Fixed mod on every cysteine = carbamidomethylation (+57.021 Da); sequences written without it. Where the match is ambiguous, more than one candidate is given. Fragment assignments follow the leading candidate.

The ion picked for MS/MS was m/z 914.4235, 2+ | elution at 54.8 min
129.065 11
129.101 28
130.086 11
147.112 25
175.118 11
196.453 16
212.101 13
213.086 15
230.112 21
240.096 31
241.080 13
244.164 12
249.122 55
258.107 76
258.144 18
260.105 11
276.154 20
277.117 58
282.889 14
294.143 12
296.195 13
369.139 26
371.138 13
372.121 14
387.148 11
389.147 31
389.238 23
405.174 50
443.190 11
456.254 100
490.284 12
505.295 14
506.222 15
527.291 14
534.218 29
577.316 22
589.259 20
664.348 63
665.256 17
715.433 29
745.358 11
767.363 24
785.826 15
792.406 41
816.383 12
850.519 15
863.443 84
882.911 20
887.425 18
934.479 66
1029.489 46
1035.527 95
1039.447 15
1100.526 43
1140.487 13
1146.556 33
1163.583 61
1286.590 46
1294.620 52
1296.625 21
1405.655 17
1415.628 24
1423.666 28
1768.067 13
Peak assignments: 147.11: y1 +K, 276.15: y2 +E, 389.24: y3 +L, 490.28: y4 +T, 577.32: y5 +S, 664.35: y6 +S, 792.41: y7 +Q, 863.44: y8 +A, 934.48: y9 +A, 1035.53: y10 +T, 1163.58: y11 +Q, 1294.62: y12 +M, 1423.67: y13 +E, 277.12: b2 +FE, 405.17: b3 +Q, 534.22: b4 +E, 665.26: b5 +M, 129.10: y1-H2O, 130.09: y1-NH3, 258.14: y2-H2O, 1146.56: y11-NH3, 1405.66: y13-H2O, 767.36: y14-H2O 2+, 249.12: a2, 506.22: a4, 212.10: internal QT-H2O, 230.11: internal QT, 240.10: internal EQ-H2O, 258.11: internal EQ, 260.11: internal MQ, 369.14: internal EQE-H2O, 371.14: internal QEM-H2O, 387.15: internal EQE, 389.15: internal QEM
Possible sequences:
* FEQEMQTAAQSSTLEK, 99%
Modified residues: none | Elemental formula: C76H122N20O30S | Mass error: -1.7 ppm | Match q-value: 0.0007 | Precursor neutral mass: 1826.832 Da | Specificity: one end was not made by the enzyme | Order not fixed by the main ion series: F1-E2

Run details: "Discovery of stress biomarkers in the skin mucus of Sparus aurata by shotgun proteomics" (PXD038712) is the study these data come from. The sample was sourced from Sparus aurata. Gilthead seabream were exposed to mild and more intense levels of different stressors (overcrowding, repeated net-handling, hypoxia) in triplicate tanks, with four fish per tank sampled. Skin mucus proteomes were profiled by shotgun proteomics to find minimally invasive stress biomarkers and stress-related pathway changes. Experimental condition: material: skin mucus; treatment: hypoxia. Digestion protease: trypsin. Instrument: Q Exactive.